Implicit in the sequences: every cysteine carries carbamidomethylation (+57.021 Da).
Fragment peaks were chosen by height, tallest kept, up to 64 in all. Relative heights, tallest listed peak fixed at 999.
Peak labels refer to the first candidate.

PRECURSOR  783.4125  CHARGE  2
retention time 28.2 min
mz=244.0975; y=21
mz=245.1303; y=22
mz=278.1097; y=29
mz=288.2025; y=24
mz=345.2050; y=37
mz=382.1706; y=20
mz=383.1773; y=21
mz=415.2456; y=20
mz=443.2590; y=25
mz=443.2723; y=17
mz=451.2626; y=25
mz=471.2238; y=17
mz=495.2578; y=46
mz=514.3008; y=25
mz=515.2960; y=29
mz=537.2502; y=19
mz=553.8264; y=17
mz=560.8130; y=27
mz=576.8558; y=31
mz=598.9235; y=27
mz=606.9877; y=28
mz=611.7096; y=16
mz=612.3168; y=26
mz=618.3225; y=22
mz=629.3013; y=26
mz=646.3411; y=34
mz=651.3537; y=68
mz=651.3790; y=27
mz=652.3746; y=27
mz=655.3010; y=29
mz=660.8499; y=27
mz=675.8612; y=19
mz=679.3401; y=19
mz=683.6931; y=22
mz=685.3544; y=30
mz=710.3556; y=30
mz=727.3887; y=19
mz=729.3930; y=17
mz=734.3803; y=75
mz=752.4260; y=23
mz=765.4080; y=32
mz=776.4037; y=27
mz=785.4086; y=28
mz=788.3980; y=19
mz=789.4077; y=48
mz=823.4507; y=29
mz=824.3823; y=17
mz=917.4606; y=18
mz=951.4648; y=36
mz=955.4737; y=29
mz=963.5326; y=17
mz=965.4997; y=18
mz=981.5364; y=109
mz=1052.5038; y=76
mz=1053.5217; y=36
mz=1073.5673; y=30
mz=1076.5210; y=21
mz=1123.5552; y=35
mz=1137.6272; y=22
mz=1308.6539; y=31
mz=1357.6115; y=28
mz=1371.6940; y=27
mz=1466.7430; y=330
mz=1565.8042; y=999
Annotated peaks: 443.2590: b4, 495.2578: y4, 514.3008: b5, 651.3537: y6, 679.3401: int. PFVATY, 685.3544: y12^2, 710.3556: b13^2, 788.3980: y7, 951.4648: y8, 1052.5038: y9, 1123.5552: y10, 1466.7430: y13, 1565.8042: prec
Best match: VPFVATYHGVYNAK (confidence 0.99)
Modifications: none; Error: +4.2 ppm; Backbone bonds with an ion: 9 of 13; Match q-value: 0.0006; Protein match: Glycosyltransferase (CCNA_01104, A0A0H3C8N1); Position in protein: 112-125; Protein's organism: Caulobacter vibrioides; Order not shown by the fragments: F3-V4, G9-V10, Y11-A13

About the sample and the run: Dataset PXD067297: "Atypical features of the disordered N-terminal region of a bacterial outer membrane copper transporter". The sample under study is from Caulobacter vibrioides NA1000. Sample details: strain: NA1000; medium: PYE. Protease for the digest: trypsin. Analysis was carried out on timsTOF Pro.